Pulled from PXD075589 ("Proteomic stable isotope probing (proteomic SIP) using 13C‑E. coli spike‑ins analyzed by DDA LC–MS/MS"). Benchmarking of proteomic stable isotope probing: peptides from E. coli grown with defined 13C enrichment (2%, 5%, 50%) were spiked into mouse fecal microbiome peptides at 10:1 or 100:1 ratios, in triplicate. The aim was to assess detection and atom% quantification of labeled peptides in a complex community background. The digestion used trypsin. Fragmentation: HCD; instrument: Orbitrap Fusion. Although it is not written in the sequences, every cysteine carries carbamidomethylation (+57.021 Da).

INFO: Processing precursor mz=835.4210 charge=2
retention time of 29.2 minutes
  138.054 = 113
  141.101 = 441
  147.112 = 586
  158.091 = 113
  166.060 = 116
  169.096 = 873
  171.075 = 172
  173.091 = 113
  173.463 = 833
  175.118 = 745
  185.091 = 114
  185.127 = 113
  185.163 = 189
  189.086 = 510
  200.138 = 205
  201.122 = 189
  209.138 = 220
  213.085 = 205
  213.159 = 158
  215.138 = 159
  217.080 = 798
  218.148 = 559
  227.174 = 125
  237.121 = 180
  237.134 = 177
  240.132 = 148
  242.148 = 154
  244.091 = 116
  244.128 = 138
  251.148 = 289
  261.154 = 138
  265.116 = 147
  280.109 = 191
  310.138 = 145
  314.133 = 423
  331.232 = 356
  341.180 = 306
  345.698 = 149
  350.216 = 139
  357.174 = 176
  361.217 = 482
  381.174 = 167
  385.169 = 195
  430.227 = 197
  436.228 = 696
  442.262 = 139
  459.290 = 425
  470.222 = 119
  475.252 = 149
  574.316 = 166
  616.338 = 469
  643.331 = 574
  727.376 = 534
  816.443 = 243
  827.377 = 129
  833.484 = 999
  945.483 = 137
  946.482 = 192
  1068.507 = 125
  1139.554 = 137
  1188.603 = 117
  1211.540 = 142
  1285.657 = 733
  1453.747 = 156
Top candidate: SEPAPDKEELDQLAK, probability 0.99
PTMs: none
Elemental formula: C71H116N18O28
Precursor error: +4.1 ppm
Matched intensity: 43%
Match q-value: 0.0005
Peptide ends: one end was not made by the enzyme
Order taken from the database: S1-E2, D6-K7, E9-L10
Interpreted peaks:
* 217.080 = b2
* 1285.657 = y11
* 147.112 = y1
* 643.331 = y11 2+
* 218.148 = y2
* 727.376 = y13 2+
* 189.086 = a2
* 459.290 = y4
* 314.133 = b3
* 331.232 = y3
* 341.180 = PDK internal
* 816.443 = y7
* 200.138 = y2-H2O
* 385.169 = b4
* 201.122 = y2-NH3
* 357.174 = a4
* 381.174 = PAPD internal
* 574.316 = y5
* 1453.747 = y13
* 1211.540 = b11
* 442.262 = y4-NH3
* 945.483 = y8
* 470.222 = PDKE internal
* 1188.603 = y10